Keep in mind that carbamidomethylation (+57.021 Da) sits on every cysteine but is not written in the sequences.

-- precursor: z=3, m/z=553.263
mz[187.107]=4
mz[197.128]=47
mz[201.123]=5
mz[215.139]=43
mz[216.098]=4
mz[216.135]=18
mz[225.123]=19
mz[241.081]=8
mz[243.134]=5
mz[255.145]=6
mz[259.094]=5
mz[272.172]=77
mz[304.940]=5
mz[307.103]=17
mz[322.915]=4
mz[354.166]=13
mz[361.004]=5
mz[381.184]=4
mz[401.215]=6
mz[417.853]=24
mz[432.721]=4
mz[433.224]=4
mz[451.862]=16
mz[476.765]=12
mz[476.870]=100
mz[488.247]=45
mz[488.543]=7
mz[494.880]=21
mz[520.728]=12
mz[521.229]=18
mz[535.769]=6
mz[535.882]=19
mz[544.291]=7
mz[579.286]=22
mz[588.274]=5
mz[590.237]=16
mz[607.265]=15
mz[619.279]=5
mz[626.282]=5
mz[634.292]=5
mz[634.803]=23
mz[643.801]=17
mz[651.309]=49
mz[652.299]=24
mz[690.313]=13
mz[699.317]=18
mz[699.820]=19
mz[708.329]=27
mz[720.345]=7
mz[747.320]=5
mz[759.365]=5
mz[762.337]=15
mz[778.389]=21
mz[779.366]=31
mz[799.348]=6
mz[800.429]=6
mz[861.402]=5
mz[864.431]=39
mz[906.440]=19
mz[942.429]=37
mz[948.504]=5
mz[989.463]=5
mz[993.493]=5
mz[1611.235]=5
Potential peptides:
1. ELEESKYQYSEPR (prob. 99%)
PTMs: none
Chemical formula: C72H108N18O27
Matched intensity: 49%
Source protein: AMP deaminase 3 (AMPD3, Q01432)
Location: 427-439
Stretches of unproven order: E1-L2, P12-R13
Marked peaks: 215.139 a2+; 216.135 int. SK; 225.123 b2-H2O+; 241.081 int. EE-H2O; 243.134 b2+; 255.145 y2-NH3+; 259.094 int. EE; 272.172 y2+; 354.166 b3-H2O+; 381.184 y6-H2O++; 401.215 y3+; 488.247 y4+; 535.769 y8++; 579.286 y9++; 634.292 y5-NH3+; 634.803 y10-H2O++; 643.801 y10++; 651.309 y5+; 699.317 b6-NH3+; 699.820 y11-NH3++; 708.329 y11++; 762.337 y6-NH3+; 779.366 y6+; 861.402 b7-H2O+; 942.429 y7+; 989.463 b8-H2O+

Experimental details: Origin (species): Homo sapiens. Conditions of this sample: material: exosomes (extracellular vesicles) from AML blasts; clinical group: acute myeloid leukemia; method: LC-MS/MS, Q Exactive. Digestion was done with trypsin. How were the ions fragmented? By HCD.